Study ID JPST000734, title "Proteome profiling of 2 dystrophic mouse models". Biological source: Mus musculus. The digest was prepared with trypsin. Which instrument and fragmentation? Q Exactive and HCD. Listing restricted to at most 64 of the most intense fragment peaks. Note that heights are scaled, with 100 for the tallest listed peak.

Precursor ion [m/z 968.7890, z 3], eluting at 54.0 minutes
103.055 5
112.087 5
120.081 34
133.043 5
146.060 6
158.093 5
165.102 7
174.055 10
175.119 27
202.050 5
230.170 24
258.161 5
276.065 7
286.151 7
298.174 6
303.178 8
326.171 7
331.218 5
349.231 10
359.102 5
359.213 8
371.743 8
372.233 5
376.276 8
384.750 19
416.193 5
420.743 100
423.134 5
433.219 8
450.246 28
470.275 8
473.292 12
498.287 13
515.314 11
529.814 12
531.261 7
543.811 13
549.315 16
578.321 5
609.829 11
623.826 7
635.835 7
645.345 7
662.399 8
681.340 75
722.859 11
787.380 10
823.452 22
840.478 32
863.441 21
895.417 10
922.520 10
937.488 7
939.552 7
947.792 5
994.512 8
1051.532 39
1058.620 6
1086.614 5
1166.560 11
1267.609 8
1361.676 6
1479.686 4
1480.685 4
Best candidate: [+229.1629]-ERPLDVFC[+57.0215]DM[+15.9949]ETDGGGW[+31.9898]LVFQR (0.90)
Modifications: a TMT 6/10/11-plex tag on the N-terminus, carbamidomethylation on C8, oxidation on M10 and dioxidation on W17 | Elemental formula: C123[13C]4H191N32[15N]O41S2 | Monoisotopic mass: 2903.3421 Da | Explained intensity: 77% | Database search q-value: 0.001 | Order not shown by the fragments: P3-D5, M10-E11, G16-W17
Peak labels:
112.09 Imm-R-NH3
120.08 Imm-F
133.04 Imm-C(cam)
158.09 y1-NH3
175.12 y1
230.17 tag ion
258.16 b2^2+
276.07 int(C[+57.0215]D)
286.15 y2-NH3
298.17 b3-NH3^2+
303.18 y2
326.17 int(PLD)
331.22 a1
359.21 b1
420.74 b5^2+
423.13 int(FC[+57.0215]D)
433.22 y3-NH3
450.25 y3
470.28 b6^2+
498.29 b2-NH3
515.31 b2
543.81 b7^2+
549.32 y4
623.83 b8^2+
662.40 y5
681.34 b9^2+
823.45 b5-NH3
840.48 b5
863.44 y6-NH3
922.52 b6-NH3
937.49 y7
939.55 b6
994.51 y8
1051.53 y9
1058.62 a7
1086.61 b7
1166.56 y10
1267.61 y11
1361.68 b9
1479.69 y13-CH4SO
1480.69 y13-CH4SO 13C